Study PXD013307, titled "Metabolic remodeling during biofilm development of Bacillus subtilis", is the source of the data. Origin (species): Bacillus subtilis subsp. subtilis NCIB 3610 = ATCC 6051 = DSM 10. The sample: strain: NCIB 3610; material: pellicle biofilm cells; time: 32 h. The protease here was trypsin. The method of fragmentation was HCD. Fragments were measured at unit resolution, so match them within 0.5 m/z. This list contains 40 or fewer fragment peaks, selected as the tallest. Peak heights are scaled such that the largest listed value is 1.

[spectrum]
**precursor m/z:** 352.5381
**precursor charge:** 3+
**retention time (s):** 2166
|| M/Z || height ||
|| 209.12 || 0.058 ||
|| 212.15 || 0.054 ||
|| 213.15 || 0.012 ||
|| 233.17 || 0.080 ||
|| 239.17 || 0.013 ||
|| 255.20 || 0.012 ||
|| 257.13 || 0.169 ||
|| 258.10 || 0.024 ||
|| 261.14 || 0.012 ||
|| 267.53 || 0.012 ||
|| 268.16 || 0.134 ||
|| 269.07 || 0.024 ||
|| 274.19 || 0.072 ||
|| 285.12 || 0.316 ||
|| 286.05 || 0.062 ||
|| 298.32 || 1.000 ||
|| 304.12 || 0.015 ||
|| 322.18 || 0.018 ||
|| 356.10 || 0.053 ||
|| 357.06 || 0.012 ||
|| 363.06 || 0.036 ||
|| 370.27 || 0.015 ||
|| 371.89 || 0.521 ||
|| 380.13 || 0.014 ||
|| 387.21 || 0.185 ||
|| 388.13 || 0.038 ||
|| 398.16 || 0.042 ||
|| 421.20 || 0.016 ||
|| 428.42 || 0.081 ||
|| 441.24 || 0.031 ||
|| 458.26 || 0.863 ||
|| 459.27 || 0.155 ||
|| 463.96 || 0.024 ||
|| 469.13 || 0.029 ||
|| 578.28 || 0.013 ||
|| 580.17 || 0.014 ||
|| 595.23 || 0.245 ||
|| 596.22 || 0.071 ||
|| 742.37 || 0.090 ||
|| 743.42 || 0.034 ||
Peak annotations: 274.19 (y2), 387.21 (y3), 458.26 (y4), 595.23 (y5), 298.32 (y5^2), 742.37 (y6), 371.89 (y6^2), 428.42 (y7^2), 463.96 (y8^2), 257.13 (y2-17), 388.13 (y3 iso1), 459.27 (y4 iso1), 596.22 (y5 iso1), 743.42 (y6 iso1)
ID: EAIFHALVR
Est. probability: 99%
Close rivals: none found
Modified residues: none; Elemental formula: C49H78N14O12; Calculated monoisotopic mass: 1054.5924 Da; Intensity explained: 76%